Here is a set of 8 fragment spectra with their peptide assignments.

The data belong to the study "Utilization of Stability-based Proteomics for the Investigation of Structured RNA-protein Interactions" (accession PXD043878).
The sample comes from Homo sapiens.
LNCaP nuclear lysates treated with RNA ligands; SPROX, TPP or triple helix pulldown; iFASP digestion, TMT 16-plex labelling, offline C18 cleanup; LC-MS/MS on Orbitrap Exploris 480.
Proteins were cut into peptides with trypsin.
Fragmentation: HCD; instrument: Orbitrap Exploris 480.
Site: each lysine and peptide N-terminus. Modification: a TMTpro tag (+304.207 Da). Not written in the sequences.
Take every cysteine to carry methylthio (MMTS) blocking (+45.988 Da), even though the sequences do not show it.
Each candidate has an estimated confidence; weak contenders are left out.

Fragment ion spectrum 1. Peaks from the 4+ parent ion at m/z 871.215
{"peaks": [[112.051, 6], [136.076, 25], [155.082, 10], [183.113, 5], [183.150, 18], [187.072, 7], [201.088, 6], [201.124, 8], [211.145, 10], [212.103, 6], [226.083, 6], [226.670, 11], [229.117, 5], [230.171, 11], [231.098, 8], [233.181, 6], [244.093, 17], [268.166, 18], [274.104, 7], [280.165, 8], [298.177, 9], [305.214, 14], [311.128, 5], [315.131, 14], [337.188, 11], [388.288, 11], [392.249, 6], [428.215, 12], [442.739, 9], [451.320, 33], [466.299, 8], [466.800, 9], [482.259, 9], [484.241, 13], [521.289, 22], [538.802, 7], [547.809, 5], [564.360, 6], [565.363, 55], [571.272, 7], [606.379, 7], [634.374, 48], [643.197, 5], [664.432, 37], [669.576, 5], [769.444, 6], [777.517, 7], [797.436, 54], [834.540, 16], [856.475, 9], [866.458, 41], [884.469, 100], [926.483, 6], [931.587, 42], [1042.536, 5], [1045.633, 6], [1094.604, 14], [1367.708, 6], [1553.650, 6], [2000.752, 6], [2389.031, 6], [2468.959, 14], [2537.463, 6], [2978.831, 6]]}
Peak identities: 451.320 -> y1+, 565.363 -> y2+, 664.432 -> y3+, 777.517 -> y4+, 834.540 -> y5+, 931.587 -> y6+, 466.299 -> y6++, 1045.633 -> y7+, 392.249 -> b1+, 521.289 -> b2+, 634.374 -> b3+, 797.436 -> b4+, 884.469 -> b5+, 1094.604 -> b7+, 1367.708 -> b10+, 866.458 -> b5-H2O+, 606.379 -> a3+, 769.444 -> a4+, 856.475 -> a5+, 155.082 -> int(PG), 183.113 -> int(LS-H2O), 183.150 -> int(PL-CO), 187.072 -> int(GE), 201.088 -> int(EA), 201.124 -> int(LS), 211.145 -> int(PL), 212.103 -> int(NP), 226.083 -> int(NE-H2O), 229.117 -> int(EV), 231.098 -> int(TE), 244.093 -> int(NE), 268.166 -> int(PGL), 274.104 -> int(SGE), 280.165 -> int(SPL-H2O), 298.177 -> int(SPL), 315.131 -> int(NEA), 428.215 -> int(INEA), 484.241 -> int(PLSGE), 136.076 -> Y immonium, 305.214 -> cleaved tag, 466.800 -> y6++ M+1
Candidate peptides:
* SELYSPLSGEVTEINEALAENPGLVNK: 99%
Intensity explained: 82% | Backbone bonds with an ion: 14 of 26

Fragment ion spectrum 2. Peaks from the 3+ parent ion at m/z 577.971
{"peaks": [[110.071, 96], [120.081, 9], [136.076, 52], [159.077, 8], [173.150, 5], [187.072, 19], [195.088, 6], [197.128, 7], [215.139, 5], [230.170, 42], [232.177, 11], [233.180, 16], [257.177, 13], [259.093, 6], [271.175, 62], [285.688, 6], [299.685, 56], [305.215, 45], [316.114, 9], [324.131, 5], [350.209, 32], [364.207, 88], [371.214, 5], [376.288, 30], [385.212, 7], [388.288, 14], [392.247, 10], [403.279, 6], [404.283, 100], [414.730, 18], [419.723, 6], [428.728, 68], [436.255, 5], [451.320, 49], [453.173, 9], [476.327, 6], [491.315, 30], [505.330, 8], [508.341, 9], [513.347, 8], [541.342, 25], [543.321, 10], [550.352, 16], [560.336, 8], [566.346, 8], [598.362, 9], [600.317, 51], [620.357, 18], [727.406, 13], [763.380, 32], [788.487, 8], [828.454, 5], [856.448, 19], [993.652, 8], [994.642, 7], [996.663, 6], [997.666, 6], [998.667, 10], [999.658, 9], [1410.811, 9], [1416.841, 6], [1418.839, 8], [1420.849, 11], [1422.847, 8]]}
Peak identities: 451.320 -> y1+, 600.317 -> y2+, 763.380 -> y3+, 404.283 -> b1+, 541.342 -> b2+, 271.175 -> b2++, 598.362 -> b3+, 299.685 -> b3++, 727.406 -> b4+, 364.207 -> b4++, 856.448 -> b5+, 428.728 -> b5++, 419.723 -> b5-H2O++, 376.288 -> a1+, 513.347 -> a2+, 828.454 -> a5+, 159.077 -> int(GE-CO), 187.072 -> int(GE), 195.088 -> int(HG), 259.093 -> int(EE), 316.114 -> int(GEE), 324.131 -> int(HGE), 453.173 -> int(HGEE), 110.071 -> H immonium, 136.076 -> Y immonium, 305.215 -> cleaved tag
Candidate peptides:
* VHGEEIYCK: 99%
Intensity explained: 68% | Backbone bonds with an ion: 8 of 8

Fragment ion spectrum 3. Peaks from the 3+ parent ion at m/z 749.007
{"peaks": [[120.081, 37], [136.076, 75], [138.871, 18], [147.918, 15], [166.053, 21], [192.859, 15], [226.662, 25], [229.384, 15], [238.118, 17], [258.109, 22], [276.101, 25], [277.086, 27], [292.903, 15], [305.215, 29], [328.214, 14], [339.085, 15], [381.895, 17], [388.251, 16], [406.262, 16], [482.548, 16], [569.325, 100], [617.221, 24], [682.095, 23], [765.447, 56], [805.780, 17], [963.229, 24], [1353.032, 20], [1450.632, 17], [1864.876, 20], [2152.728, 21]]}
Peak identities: 166.053 -> y1+, 406.262 -> b1+, 569.325 -> b2+, 765.447 -> b4+, 276.101 -> y2-H2O+, 277.086 -> y2-NH3+, 258.109 -> int(QE), 120.081 -> F immonium, 136.076 -> Y immonium, 305.215 -> cleaved tag
Candidate peptides:
* TYPVQEYFLEDCIQM[Oxidation]: 85%
Intensity explained: 53% | Backbone bonds with an ion: 4 of 14

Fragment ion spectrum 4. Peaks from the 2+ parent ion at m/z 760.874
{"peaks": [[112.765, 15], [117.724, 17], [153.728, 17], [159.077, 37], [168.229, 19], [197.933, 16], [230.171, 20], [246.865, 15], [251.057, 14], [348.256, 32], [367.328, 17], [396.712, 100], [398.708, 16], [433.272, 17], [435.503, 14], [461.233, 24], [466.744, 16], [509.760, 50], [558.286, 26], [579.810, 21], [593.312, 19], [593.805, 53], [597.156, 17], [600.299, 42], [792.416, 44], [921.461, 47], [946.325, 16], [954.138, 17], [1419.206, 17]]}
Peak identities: 600.299 -> y7+, 792.416 -> b4+, 921.461 -> b5+, 509.760 -> b6++, 558.286 -> b7++, 593.805 -> b8++, 159.077 -> y2-H2O+
Candidate peptides:
* RSEDEPPAASAS: 90%
Intensity explained: 39% | Backbone bonds with an ion: 5 of 11

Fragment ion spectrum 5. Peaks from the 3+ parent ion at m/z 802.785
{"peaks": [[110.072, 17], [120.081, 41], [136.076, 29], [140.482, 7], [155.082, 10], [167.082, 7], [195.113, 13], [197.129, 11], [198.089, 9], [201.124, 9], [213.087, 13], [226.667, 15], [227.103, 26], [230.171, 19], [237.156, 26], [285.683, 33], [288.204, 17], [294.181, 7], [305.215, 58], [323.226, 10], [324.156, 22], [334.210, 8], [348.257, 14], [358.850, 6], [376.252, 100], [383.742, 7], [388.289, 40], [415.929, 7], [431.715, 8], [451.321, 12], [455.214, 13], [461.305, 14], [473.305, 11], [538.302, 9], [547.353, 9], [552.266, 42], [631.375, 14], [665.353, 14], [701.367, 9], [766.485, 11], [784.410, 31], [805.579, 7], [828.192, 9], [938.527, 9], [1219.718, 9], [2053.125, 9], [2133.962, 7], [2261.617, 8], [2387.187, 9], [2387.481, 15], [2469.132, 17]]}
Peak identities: 784.410 -> y7+, 376.252 -> b1+, 473.305 -> b2+, 766.485 -> b5+, 348.257 -> a1+, 294.181 -> int(PPV), 324.156 -> int(PPE), 455.214 -> int(PEID), 538.302 -> int(PPPVF), 552.266 -> int(PPEID), 665.353 -> int(PPEIDI), 701.367 -> int(PPPVFY), 120.081 -> F immonium, 136.076 -> Y immonium, 305.215 -> cleaved tag
Candidate peptides:
* APPPVFYNKPPEIDIT: 85%
Intensity explained: 47% | Backbone bonds with an ion: 4 of 15

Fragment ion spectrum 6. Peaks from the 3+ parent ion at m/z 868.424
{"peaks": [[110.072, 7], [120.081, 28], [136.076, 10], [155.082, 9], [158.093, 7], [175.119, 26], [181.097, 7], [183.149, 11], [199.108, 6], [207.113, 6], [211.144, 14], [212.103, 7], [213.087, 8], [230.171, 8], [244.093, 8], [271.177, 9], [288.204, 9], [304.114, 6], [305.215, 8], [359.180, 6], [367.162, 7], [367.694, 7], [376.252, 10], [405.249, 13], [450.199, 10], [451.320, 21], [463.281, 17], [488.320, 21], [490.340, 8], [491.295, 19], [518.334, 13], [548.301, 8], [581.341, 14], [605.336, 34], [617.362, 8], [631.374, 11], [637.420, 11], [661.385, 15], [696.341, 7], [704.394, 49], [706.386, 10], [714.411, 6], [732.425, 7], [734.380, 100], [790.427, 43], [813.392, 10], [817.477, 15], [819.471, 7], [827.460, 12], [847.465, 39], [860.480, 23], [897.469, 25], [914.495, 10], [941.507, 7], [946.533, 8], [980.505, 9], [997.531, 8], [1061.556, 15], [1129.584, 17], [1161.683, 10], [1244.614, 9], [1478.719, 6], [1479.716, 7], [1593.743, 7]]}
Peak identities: 175.119 -> y1+, 288.204 -> y2+, 488.320 -> y4+, 617.362 -> y5+, 704.394 -> y6+, 817.477 -> y7+, 491.295 -> b1+, 605.336 -> b2+, 734.380 -> b3+, 847.465 -> b4+, 946.533 -> b5+, 1061.556 -> b6+, 158.093 -> y1-NH3+, 271.177 -> y2-NH3+, 914.495 -> y8-NH3+, 1129.584 -> y10-CH4SO+, 1244.614 -> y11-CH4SO+, 1478.719 -> y13-CH4SO+, 1593.743 -> y14-CH4SO+, 706.386 -> a3+, 819.471 -> a4+, 244.093 -> int(NE), 304.114 -> int(SES), 120.081 -> F immonium, 305.215 -> cleaved tag, 1479.716 -> y13-CH4SO+ M+1
Candidate peptides:
* WNEIVDSFDDM[Oxidation]NLSESLLR: 99%
Intensity explained: 53% | Backbone bonds with an ion: 12 of 18

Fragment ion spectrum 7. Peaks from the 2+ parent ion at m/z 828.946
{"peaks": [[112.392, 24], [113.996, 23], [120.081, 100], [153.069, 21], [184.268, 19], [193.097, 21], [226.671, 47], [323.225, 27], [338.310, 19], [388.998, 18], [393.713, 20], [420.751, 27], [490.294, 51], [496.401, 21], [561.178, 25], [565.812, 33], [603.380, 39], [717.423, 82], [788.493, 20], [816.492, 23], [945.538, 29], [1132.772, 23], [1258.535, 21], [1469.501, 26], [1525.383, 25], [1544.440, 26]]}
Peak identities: 490.294 -> b2+, 603.380 -> b3+, 717.423 -> b4+, 816.492 -> b5+, 945.538 -> b6+, 788.493 -> a5+, 120.081 -> F immonium
Candidate peptides:
* ANINVENAFFTL: 85%
Intensity explained: 43% | Backbone bonds with an ion: 5 of 11

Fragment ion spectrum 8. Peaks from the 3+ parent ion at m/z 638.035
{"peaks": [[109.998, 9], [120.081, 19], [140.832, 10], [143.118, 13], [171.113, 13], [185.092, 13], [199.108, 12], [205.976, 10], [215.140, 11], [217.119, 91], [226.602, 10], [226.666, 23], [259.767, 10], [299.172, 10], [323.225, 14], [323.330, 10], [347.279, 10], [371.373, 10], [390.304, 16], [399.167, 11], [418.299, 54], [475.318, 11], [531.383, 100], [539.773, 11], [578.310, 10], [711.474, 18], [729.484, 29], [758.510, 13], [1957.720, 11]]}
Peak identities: 217.119 -> y2+, 418.299 -> b1+, 531.383 -> b2+, 729.484 -> b4+, 199.108 -> y2-H2O+, 711.474 -> b4-H2O+, 390.304 -> a1+, 143.118 -> int(GL-CO), 171.113 -> int(GL), 185.092 -> int(PS), 215.140 -> int(TL), 299.172 -> int(GLQ)
Candidate peptides:
* IIPTLEEGLQLPSPT: 85%
Intensity explained: 65% | Backbone bonds with an ion: 4 of 14